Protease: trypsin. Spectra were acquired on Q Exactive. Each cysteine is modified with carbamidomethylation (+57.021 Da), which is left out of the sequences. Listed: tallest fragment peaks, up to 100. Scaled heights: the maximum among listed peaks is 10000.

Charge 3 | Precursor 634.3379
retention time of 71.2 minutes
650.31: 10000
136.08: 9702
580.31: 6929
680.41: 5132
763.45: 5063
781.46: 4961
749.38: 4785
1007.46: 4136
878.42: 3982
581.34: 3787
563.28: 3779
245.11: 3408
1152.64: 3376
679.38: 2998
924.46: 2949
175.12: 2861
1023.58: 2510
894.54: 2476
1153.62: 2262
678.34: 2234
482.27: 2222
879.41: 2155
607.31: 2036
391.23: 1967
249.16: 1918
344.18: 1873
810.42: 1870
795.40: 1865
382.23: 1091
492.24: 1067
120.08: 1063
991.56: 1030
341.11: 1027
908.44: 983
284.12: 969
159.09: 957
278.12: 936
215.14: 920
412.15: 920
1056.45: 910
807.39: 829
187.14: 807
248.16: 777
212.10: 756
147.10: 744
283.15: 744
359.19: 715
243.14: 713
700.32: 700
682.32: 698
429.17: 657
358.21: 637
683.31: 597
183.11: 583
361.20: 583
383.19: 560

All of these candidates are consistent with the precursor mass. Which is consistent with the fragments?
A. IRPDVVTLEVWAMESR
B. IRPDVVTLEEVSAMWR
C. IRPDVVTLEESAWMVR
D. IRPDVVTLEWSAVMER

It is B, IRPDVVTLEEVSAMWR.

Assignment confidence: high, 99%
Explained peaks: 159.09 immonium W; 175.12 y1; 187.14 int. TL-CO; 215.14 int. TL; 243.14 int. LE; 361.20 y2; 382.23 b7-H2O^2+; 391.23 b7^2+; 482.27 b4; 492.24 y3; 563.28 y4; 581.34 b5; 650.31 y5; 680.41 b6; 749.38 y6; 763.45 b7-H2O; 781.46 b7; 878.42 y7; 894.54 b8; 1007.46 y8; 1023.58 b9; 1152.64 b10